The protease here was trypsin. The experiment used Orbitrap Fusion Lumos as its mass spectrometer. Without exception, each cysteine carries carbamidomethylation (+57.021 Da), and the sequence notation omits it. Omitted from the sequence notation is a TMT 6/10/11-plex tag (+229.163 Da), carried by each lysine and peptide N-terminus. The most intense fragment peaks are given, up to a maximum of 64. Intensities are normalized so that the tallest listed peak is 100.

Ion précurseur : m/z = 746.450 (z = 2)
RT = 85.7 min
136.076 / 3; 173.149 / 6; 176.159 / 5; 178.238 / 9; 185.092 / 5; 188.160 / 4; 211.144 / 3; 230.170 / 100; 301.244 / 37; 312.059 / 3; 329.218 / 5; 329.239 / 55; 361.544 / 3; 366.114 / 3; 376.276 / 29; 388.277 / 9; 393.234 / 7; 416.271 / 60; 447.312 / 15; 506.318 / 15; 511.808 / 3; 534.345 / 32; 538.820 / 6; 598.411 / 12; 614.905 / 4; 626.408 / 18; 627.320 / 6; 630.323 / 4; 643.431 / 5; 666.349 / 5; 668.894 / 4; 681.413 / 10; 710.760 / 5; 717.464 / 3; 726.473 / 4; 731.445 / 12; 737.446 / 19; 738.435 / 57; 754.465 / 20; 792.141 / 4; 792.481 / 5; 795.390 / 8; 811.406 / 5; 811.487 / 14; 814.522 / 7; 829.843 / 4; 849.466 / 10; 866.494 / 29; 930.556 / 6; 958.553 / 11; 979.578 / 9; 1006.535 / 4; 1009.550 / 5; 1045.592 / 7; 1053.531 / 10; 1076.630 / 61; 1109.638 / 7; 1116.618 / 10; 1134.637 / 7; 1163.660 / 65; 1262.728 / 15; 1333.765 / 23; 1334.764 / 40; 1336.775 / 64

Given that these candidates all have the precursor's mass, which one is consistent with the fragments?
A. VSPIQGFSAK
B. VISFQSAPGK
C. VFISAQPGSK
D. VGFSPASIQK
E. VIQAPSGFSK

Answer: A
Matched b and y ions by option: 18 for A, 4 for B, 4 for C, 4 for D and 4 for E.

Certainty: 99%
Labelled peaks: intact tag (230.17); y9 (1163.66); y8 (1076.63); b2 (416.27); y5 (738.44); b1 (329.24); a1 (301.24); y3 (534.35); y6 (866.49); y1 (376.28); b5 (754.47); precursor-H2O^2 (737.45); b4 (626.41); y2 (447.31); b6 (811.49); a4 (598.41); b7 (958.55); y4 (681.41); y6-NH3 (849.47); b9 (1116.62); a2 (388.28); y7 (979.58); b8 (1045.59); y8^2 (538.82); a7 (930.56); internal SP (185.09); a5 (726.47); internal PIQGFS (630.32); internal PI (211.14)